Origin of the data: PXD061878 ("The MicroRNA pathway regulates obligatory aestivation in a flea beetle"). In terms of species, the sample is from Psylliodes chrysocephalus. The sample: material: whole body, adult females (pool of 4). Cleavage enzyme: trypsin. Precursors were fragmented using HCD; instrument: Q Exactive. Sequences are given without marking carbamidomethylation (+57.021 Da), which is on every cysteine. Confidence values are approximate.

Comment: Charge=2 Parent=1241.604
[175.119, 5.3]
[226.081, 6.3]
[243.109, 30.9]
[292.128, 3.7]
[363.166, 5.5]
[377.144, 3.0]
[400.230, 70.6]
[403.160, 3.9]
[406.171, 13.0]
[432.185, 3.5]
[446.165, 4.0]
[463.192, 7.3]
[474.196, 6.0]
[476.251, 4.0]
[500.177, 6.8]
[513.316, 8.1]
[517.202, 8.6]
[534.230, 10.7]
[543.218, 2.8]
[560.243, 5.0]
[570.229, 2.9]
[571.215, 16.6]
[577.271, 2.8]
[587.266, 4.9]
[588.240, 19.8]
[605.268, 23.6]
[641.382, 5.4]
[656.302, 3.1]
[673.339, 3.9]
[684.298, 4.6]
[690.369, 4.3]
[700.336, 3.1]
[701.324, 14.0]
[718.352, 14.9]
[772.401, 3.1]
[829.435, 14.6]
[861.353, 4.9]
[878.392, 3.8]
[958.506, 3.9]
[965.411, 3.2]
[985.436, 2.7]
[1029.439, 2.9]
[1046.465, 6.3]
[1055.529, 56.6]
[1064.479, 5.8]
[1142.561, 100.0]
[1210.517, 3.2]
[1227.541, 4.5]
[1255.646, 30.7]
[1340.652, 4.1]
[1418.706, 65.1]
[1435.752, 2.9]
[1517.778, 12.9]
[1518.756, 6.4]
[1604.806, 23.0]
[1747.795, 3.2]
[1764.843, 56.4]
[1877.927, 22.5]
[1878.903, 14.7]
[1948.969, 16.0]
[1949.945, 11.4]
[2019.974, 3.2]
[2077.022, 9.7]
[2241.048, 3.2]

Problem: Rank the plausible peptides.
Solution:
  NQYGAAICSVYISPEGMQIPQR	very likely, 90%

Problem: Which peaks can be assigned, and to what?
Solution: y1 = 175.119; b2-NH3 = 226.081; b2 = 243.109; int QY = 292.128; int YGAA = 363.166; y3 = 400.230; b3 = 406.171; b4-NH3 = 446.165; b4 = 463.192; y4 = 513.316; b5-NH3 = 517.202; b5 = 534.230; a6 = 577.271; b6-NH3 = 588.240; b6 = 605.268; int PEGMQI = 656.302; b7-H2O = 700.336; b7-NH3 = 701.324; b7 = 718.352; y7 = 829.435; b8-NH3 = 861.353; b8 = 878.392; b9 = 965.411; b10-H2O = 1046.465; y9 = 1055.529; b10 = 1064.479; y10 = 1142.561; b11-NH3 = 1210.517; b11 = 1227.541; y11 = 1255.646; y12 = 1418.706; y13 = 1517.778; y14 = 1604.806; y15-NH3 = 1747.795; y15 = 1764.843; y16 = 1877.927; y17 = 1948.969; y18 = 2019.974; y19 = 2077.022

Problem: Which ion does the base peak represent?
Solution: m/z: 1142.561 | Ion: y10 | Description: the last 10 residues (SPEGMQIPQR), charge 1+

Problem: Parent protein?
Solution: Titin (PSYICH_LOCUS13344, A0A9P0D1M7), residues 139 to 160.

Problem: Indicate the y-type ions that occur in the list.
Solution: y1, y3, y4, y7, y9, y10, y11, y12, y13, y14, y15, y16, y17, y18 and y19.